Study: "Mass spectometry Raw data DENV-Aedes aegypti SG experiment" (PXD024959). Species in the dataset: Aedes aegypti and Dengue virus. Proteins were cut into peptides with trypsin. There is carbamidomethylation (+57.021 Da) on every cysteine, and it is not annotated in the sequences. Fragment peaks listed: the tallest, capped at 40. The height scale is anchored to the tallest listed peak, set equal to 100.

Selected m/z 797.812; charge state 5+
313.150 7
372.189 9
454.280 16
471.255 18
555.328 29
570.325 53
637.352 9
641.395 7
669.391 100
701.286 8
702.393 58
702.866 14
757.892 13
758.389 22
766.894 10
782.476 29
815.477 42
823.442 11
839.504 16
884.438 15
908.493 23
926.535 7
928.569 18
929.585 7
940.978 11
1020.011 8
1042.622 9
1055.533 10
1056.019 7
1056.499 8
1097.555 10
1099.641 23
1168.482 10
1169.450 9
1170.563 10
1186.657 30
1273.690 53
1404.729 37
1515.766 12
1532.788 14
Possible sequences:
  KQDVVVLGSQEGAM[Oxidation]HTALTGATEIQMSSGNLLFTGHLK, 0.30
  KQDVVVLGSQEGAM[Oxidation]HTALTGATEIQMSSGNILFTGHLK, 0.30
  KQDVVVIGSQEGAM[Oxidation]HTALTGATEIQMSSGNLLFTGHLK, 0.30
The I/L forms fit the peaks equally well.
Precursor neutral mass: 3984.024 Da
Annotated peaks under the best match:
  372.19 b3
  454.28 y4
  471.26 b4
  555.33 y5
  570.33 b5
  637.35 y12(2+)
  641.40 a6
  669.39 b6
  702.39 y6
  702.87 y13(2+)
  757.89 y14-18(2+)
  758.39 y14-17(2+)
  766.89 y14(2+)
  782.48 b7
  815.48 y7
  823.44 y15(2+)
  839.50 b8
  884.44 b17(2+)
  926.54 b9
  928.57 y8
  940.98 b18(2+)
  1020.01 b20(2+)
  1055.53 b21(2+)
  1097.56 b22-17(2+)
  1099.64 y10
  1170.56 b23(2+)
  1186.66 y11
  1273.69 y12
  1404.73 y13
  1515.77 y14-17
  1532.79 y14